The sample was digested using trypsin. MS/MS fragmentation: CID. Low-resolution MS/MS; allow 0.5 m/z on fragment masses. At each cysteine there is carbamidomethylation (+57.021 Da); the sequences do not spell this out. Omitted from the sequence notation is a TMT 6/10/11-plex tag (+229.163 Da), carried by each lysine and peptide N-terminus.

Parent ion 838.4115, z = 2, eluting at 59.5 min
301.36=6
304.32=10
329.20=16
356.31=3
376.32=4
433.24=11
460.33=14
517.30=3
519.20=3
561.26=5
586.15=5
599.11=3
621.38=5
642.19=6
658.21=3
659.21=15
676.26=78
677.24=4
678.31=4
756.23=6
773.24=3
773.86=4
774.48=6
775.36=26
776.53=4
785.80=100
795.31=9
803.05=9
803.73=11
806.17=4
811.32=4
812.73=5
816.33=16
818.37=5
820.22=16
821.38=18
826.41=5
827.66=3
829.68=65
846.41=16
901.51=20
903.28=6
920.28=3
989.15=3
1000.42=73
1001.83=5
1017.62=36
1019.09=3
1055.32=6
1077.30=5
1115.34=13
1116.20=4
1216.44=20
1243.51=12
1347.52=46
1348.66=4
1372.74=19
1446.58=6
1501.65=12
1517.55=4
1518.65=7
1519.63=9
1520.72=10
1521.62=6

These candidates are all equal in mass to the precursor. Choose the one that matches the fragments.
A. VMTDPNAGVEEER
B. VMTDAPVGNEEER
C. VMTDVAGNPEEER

VMTDVAGNPEEER, candidate C. b and y ions that find a matching peak: 15 for A, 13 for B and 20 for C.

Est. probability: 99%
Interpreted peaks: b4 = 676.26; y9 = 1000.42; precursor-18^2 = 829.68; y12 = 1347.52; b8 = 1017.62; b5 = 775.36; y11 = 1216.44; y8 = 901.51; b11 = 1372.74; b1 = 329.20; b6 = 846.41; y5 = 659.21; b2 = 460.33; y10 = 1115.34; b10 = 1243.51; b12 = 1501.65; y3 = 433.24; y2 = 304.32; y6-17 = 756.23; y5-17 = 642.19; a1 = 301.36; b7 = 903.28; b3 = 561.26; a6 = 818.37; y12 M+1 = 1348.66; b5 M+1 = 776.53; b4 M+1 = 677.24; y10 M+1 = 1116.20; b4-18 = 658.21; y6 = 773.24